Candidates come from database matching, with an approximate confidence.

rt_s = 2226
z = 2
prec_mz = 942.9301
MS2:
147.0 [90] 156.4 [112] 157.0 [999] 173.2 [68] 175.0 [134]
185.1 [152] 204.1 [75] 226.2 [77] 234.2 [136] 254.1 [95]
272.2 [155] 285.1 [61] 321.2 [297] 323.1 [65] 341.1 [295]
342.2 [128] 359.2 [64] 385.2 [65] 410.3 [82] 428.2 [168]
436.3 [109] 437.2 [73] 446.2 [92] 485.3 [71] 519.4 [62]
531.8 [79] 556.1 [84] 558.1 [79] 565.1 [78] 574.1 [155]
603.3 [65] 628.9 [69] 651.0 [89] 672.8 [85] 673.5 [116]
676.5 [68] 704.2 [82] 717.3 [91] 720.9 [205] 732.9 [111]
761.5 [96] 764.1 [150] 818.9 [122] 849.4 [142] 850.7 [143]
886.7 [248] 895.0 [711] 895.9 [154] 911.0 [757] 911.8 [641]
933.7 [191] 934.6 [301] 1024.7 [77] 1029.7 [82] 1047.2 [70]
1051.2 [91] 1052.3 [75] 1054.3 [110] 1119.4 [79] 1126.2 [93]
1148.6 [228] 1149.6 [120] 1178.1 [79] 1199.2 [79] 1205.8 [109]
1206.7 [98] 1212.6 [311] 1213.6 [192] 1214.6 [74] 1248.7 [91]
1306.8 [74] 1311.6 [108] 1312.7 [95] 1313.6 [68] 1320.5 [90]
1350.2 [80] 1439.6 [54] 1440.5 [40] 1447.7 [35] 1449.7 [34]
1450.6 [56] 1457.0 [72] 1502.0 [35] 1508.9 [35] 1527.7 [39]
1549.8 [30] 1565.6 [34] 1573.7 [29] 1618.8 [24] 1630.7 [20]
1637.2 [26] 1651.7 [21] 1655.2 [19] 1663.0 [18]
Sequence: [Acetyl]-AASSSQVSEM[Oxidation]KGVEDSSK
ID confidence: 0.99
Chemical formula: C74H125N21O34S
Calculated mass: 1883.8419 Da
Error: +2.0 ppm
Cleavages seen: 13 of 17
Organism: Mus musculus
Observed mass: 1883.846 Da
Order taken from the database: S8-M10, K11-V13
Peak annotations:
157.0 → a2
1212.6 → y11
321.2 → y3
341.1 → b4-H2O
886.7 → y17++
1213.6 → y11 isotope
933.7 → precursor-H2O++
428.2 → b5-H2O
574.1 → b6
272.2 → b3
185.1 → b2
764.1 → y14++
849.4 → y8
234.2 → y2
673.5 → b7
436.3 → y4
1311.6 → y12
1312.7 → y12 isotope
254.1 → b3-H2O
446.2 → b5
147.0 → y1
1320.5 → b13
556.1 → b6-H2O
565.1 → y5
359.2 → b4
1439.6 → y13
1440.5 → y13 isotope
1449.7 → b14
1651.7 → b16

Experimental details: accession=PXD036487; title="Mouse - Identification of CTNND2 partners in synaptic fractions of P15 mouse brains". The material is from Mus musculus. Experimental condition: strain: Swiss; material: brain synaptic membrane fraction; time: postnatal day 15. The protease used was trypsin. Instrument and fragmentation method: Orbitrap Fusion, HCD. Fragment masses are of low resolution, good to about 0.5 m/z.